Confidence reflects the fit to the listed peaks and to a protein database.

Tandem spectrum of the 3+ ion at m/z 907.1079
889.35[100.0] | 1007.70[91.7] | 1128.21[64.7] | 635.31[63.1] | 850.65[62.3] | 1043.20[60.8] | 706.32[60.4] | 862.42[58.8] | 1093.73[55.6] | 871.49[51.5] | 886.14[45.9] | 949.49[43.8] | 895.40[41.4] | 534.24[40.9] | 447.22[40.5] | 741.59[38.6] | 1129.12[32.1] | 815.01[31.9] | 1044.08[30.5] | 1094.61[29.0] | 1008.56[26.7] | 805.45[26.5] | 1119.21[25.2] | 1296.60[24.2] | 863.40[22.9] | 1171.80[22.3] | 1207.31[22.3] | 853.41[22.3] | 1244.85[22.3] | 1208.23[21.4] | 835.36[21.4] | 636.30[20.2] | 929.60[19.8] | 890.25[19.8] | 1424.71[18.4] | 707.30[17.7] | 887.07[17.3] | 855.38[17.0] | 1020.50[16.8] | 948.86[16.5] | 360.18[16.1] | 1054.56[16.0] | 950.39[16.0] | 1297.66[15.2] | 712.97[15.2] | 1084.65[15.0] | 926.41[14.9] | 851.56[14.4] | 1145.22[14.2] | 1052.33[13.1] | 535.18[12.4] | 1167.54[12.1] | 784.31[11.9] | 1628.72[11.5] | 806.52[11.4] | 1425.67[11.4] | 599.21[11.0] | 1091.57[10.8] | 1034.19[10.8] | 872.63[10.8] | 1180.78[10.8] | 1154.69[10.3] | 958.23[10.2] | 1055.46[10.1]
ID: AGAAAAGEGQAAQLEGAGFAASGVATSSAGGR
Conf.: 99%
Molecular formula: C111H179N37O43
Theoretical neutral mass: 2718.2957 Da
Precursor mass error: +2.3 ppm
Explained intensity: 70%
Bond coverage: 20 of 31
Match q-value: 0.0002
Protein's organism: Chlamydomonas reinhardtii
Order not fixed by the main ion series: A1-E8, G9-Q10, G16-A17, A29-G30, G31-R32
Peaks accounted for:
889.35[100.0] "n/a" | 1007.70[91.7] "b24^2+" | 1128.21[64.7] "b27-H2O^2+" | 635.31[63.1] "y7" | 850.65[62.3] "b20^2+" | 1043.20[60.8] "b25^2+" | 706.32[60.4] "y8" | 862.42[58.8] "y10" | 1093.73[55.6] "b26^2+" | 871.49[51.5] "n/a" | 886.14[45.9] "b21^2+" | 949.49[43.8] "y11" | 895.40[41.4] "n/a" | 534.24[40.9] "y6" | 447.22[40.5] "y5" | 741.59[38.6] "b18^2+" | 1129.12[32.1] "n/a" | 815.01[31.9] "b19^2+" | 1044.08[30.5] "n/a" | 1094.61[29.0] "n/a" | 1008.56[26.7] "n/a" | 805.45[26.5] "y9" | 1119.21[25.2] "n/a" | 1296.60[24.2] "b15" | 863.40[22.9] "y10 M+1" | 1171.80[22.3] "n/a" | 1207.31[22.3] "b29-H2O^2+" | 853.41[22.3] "n/a" | 1244.85[22.3] "b30^2+" | 1208.23[21.4] "n/a" | 835.36[21.4] "n/a" | 636.30[20.2] "y7 M+1" | 929.60[19.8] "b22^2+" | 890.25[19.8] "n/a" | 1424.71[18.4] "b17" | 707.30[17.7] "y8 M+1" | 887.07[17.3] "n/a" | 855.38[17.0] "b11" | 1020.50[16.8] "y12" | 948.86[16.5] "n/a" | 360.18[16.1] "y4" | 1054.56[16.0] "b13" | 950.39[16.0] "y11 M+1" | 1297.66[15.2] "b15 M+1" | 712.97[15.2] "b17^2+" | 1084.65[15.0] "b26-H2O^2+" | 926.41[14.9] "b12" | 851.56[14.4] "n/a" | 1145.22[14.2] "y26-H2O^2+" | 1052.33[13.1] "n/a" | 535.18[12.4] "y6 M+1" | 1167.54[12.1] "b14" | 784.31[11.9] "b10" | 1628.72[11.5] "b19" | 806.52[11.4] "y9 M+1" | 1425.67[11.4] "b17 M+1" | 599.21[11.0] "b8" | 1091.57[10.8] "y13" | 1034.19[10.8] "b25-H2O^2+" | 872.63[10.8] "n/a" | 1180.78[10.8] "b28^2+ or y27-H2O^2+" | 1154.69[10.3] "n/a" | 958.23[10.2] "b23^2+" | 1055.46[10.1] "b13 M+1"

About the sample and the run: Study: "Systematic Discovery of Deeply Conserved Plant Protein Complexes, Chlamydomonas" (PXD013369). The sample was prepared from Chlamydomonas reinhardtii. Native lysis (liquid N2 grinding, freeze-thaw, NP40 buffer, sonication) or CelLytic PN nuclear extraction; SEC (BioSep-SEC-s4000) or mixed-bed ion exchange (PolyWAX-PolyWAX-PolyCAT); trypsin digestion (SP3 or in solution); C18 desalting; 75 min topspeed CID LC-MS/MS on Orbitrap Fusion or Fusion Lumos. Conditions of this sample: run type: fraction series; strain: UTEX 2337 (cell wall-less); material: whole cells; extract: nuclear extract (CelLytic PN kit); method: size exclusion fractionation (BioSep-SEC-s4000), Orbitrap Fusion; fraction: 14. For digestion, trypsin was used. Fragment m/z values are accurate only to about 0.5.